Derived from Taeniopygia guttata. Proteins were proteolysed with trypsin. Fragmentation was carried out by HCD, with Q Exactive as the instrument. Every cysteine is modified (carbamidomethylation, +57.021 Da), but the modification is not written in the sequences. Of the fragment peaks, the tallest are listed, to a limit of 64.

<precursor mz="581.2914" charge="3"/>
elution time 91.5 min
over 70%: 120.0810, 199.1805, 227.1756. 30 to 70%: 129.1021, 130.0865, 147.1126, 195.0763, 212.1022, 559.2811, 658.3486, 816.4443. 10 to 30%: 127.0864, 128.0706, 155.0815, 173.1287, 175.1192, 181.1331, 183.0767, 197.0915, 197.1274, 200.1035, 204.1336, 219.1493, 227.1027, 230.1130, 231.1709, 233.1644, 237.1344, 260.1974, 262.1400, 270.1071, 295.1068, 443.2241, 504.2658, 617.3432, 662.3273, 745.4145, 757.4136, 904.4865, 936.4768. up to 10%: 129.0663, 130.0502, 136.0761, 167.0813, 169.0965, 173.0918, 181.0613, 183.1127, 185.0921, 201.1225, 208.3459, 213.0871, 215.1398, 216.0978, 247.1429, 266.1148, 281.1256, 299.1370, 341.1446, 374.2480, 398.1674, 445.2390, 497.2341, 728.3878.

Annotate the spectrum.
127.09 a2, 129.10 y1-H2O, 130.09 y1-NH3, 147.11 y1, 155.08 b2, 260.20 y2, 270.11 b3, 341.14 internal PDQ, 398.17 b4, 497.23 b5, 504.27 y4, 617.34 y5, 728.39 y6-NH3, 745.41 y6, 816.44 y7

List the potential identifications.
GPDQVAETQAQIDELK (99%)

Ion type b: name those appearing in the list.
b2, b3, b4 and b5.

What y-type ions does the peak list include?
y1, y2, y4, y5, y6 and y7.

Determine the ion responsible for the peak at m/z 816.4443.
For m/z 816.4443, the assignment is y7: the last 7 residues (AQIDELK), charge 1+.

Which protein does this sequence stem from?
Vesicle-associated membrane protein 7 (VAMP7, A0A674GQ44), residues 180 to 195.